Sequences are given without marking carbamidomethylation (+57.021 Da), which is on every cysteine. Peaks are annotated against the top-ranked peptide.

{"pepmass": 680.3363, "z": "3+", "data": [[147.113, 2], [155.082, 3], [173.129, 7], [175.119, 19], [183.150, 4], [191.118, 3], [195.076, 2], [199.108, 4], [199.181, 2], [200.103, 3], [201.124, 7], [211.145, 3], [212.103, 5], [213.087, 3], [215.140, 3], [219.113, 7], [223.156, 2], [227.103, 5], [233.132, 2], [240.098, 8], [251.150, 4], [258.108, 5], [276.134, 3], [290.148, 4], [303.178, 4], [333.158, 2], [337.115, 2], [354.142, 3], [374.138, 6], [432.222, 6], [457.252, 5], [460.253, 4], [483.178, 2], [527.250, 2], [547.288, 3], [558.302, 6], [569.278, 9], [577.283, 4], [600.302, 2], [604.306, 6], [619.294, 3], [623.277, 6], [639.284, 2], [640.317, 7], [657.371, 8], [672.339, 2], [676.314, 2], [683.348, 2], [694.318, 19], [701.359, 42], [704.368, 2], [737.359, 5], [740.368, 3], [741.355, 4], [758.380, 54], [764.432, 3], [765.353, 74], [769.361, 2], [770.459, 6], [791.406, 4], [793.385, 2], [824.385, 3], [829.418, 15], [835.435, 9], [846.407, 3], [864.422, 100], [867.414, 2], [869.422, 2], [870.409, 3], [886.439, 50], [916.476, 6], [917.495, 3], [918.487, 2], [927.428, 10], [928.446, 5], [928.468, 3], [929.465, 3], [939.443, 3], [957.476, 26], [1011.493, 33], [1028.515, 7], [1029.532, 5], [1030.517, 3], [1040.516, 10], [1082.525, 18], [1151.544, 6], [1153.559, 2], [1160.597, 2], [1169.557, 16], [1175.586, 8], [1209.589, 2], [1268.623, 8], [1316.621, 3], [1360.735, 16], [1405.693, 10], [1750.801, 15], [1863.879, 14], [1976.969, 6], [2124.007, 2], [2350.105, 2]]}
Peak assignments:
155.082 → int GP
175.119 → y1
200.103 → int AAG
212.103 → int GPG
219.113 → b4 2+
223.156 → a2
240.098 → int EGA-H2O
251.150 → b2
258.108 → int EGA
290.148 → y2
460.253 → y4
527.250 → int PGSGID
547.288 → y5
577.283 → b12 2+
604.306 → y6
623.277 → b6
683.348 → y7-H2O
694.318 → b7
701.359 → y7
737.359 → a8
740.368 → y8-H2O
741.355 → y8-NH3
758.380 → y8
765.353 → b8
793.385 → y18-NH3 2+
829.418 → y9
846.407 → b9-H2O
864.422 → b9
886.439 → y10
957.476 → y11
1011.493 → b10
1028.515 → y12
1082.525 → b11
1153.559 → b12
1175.586 → y13
Proposed peptides:
* HLEGADAAVFAAGAGPGSGIDR: 99%
Formula: C87H135N27O30
Backbone bonds with an ion: 17 of 21
Source protein: Sugar epimerase YhfK (yhfK, A0ABY3Z3Z5)
Protein's organism: Streptomyces rimosus
Measured neutral mass: 2037.987 Da

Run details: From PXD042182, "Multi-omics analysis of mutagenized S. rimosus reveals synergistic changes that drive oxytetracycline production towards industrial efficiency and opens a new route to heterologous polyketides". Sampled organism(s): Streptomyces rimosus subsp. rimosus. Experimental condition: material: cells. The digestion used trypsin. Instrument for these spectra: Q Exactive HF. Fragments with a clear isotope pattern were recalculated as singly charged ions.